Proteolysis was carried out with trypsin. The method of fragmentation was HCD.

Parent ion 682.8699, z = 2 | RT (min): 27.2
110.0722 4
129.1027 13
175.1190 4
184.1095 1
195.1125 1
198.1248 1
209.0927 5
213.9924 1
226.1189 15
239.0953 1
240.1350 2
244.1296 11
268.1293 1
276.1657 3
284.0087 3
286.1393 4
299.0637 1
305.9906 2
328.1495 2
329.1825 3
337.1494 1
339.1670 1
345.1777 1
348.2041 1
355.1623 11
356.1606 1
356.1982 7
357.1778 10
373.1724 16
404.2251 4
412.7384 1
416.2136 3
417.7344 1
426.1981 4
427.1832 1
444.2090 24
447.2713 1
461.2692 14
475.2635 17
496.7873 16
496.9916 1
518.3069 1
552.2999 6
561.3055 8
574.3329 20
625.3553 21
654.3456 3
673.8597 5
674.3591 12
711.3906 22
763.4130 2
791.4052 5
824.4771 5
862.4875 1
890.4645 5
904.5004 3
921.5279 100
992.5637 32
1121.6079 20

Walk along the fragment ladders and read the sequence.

The 2+ precursor at m/z 682.8699 corresponds to a neutral mass of 1363.725 Da.

We read the y series from the C-terminus, starting from water plus a proton (19.018):
y1 175.1190: +156.1012 = R
y2 276.1657: +101.0467 = T
y3 404.2251: +128.0594 = Q
y4 475.2635: +71.0384 = A
y5 574.3329: +99.0694 = V
y6 711.3906: +137.0577 = H
y7 824.4771: +113.0865 = L/I
y8 921.5279: +97.0508 = P
y9 992.5637: +71.0358 = A
y10 1121.6079: +129.0442 = E
From the last y ion to the whole peptide (MH+): 243.12 = a gap that could be D + K, or R + S

b series, read from the N-terminus, starting from a proton (1.007):
b2 244.1296: +243.1223 = a gap that could be D + K, or R + S
b3 373.1724: +129.0428 = E
b4 444.2090: +71.0366 = A
b6 654.3456: +210.1366 = a gap that could be L/I + P
b7 791.4052: +137.0596 = H

Combined: [243.1223 Da]EAPLHVAQTR. These steps give only the mass of each gap. Mass does not tell L from I, so L stands for either.

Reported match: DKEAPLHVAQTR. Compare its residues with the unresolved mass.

DK accounts for the 243.1223 gap (calc. 243.122).
Its calculated mass is 1363.721 Da, and the precursor gives 1363.725.

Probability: 99%
Interpreted peaks:
  110.0722 immonium H
  175.1190 y1
  226.1189 b2-H2O
  244.1296 b2
  276.1657 y2
  329.1825 int KEA
  345.1777 a3
  348.2041 int PLH
  355.1623 b3-H2O
  356.1982 y6++
  373.1724 b3
  404.2251 y3
  412.7384 y7++
  416.2136 a4
  426.1981 b4-H2O
  427.1832 b4-NH3
  444.2090 b4
  447.2713 int PLHV
  461.2692 y8++
  475.2635 y4
  496.7873 y9++
  518.3069 int PLHVA
  552.2999 y10-H2O++
  561.3055 y10++
  574.3329 y5
  625.3553 y11++
  654.3456 b6
  673.8597 parent-H2O++
  674.3591 parent-NH3++
  711.3906 y6
  763.4130 a7
  791.4052 b7
  824.4771 y7
  904.5004 y8-NH3
  921.5279 y8
  992.5637 y9
  1121.6079 y10